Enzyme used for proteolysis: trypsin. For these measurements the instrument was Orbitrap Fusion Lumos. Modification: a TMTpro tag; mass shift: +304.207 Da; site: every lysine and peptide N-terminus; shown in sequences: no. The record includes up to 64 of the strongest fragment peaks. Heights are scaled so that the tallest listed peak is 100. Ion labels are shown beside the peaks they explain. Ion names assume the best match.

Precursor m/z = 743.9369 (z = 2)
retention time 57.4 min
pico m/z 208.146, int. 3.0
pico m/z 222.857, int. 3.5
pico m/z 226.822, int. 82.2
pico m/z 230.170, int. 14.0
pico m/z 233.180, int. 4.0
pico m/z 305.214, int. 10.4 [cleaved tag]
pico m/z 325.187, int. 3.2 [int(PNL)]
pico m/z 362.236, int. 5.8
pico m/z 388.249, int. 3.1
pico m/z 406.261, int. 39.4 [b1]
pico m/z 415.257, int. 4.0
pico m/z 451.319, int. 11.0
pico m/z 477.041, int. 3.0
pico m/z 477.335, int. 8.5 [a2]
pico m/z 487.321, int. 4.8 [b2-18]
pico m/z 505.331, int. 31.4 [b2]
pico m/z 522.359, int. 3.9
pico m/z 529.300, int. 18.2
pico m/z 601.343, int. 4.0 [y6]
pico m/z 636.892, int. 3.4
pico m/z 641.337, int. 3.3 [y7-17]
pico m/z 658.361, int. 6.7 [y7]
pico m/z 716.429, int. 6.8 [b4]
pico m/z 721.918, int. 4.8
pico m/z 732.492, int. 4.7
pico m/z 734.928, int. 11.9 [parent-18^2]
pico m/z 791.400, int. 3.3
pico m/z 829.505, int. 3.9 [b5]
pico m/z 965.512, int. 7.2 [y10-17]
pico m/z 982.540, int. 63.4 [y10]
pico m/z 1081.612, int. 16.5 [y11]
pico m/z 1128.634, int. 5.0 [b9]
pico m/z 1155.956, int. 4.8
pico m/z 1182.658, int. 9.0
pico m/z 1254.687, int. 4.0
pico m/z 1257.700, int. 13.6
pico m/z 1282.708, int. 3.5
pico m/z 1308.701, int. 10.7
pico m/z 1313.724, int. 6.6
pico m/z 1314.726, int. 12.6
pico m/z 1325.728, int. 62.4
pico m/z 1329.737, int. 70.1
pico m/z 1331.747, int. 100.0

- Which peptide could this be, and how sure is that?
  1. TVPNLGNGALAR, probability 99%

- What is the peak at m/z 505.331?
  The peak at m/z 505.331 is b2: the first 2 residues (TV), charge 1+.